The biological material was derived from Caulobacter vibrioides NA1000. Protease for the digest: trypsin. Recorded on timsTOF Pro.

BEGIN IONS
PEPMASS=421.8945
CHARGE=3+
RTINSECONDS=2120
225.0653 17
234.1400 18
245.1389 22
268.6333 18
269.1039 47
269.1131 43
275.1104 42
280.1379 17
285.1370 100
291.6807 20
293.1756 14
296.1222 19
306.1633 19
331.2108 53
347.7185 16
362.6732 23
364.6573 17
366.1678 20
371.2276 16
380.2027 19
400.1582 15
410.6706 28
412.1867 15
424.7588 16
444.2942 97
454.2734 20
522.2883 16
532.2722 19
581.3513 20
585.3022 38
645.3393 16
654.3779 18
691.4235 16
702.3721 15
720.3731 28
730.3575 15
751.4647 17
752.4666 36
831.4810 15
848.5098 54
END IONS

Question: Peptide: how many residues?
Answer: 11 residues in total.

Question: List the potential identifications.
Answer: MHFPGLHLVGR
Confidence: 90%

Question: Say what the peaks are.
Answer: 331.2108 -> y3, 444.2942 -> y4, 581.3513 -> y5, 347.7185 -> y6++, 751.4647 -> y7, 848.5098 -> y8, 424.7588 -> y8++, 269.1039 -> b2, 831.4810 -> y8-NH3

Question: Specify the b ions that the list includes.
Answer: b2.

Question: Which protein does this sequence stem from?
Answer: Protoporphyrinogen oxidase (CCNA_01157, A0A0H3C6L7), residues 424 to 434.

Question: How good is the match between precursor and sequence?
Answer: Theoretical m/z = 421.8975, thus error = -7.1 ppm.

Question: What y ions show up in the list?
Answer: y3, y4, y5, y6, y7 and y8.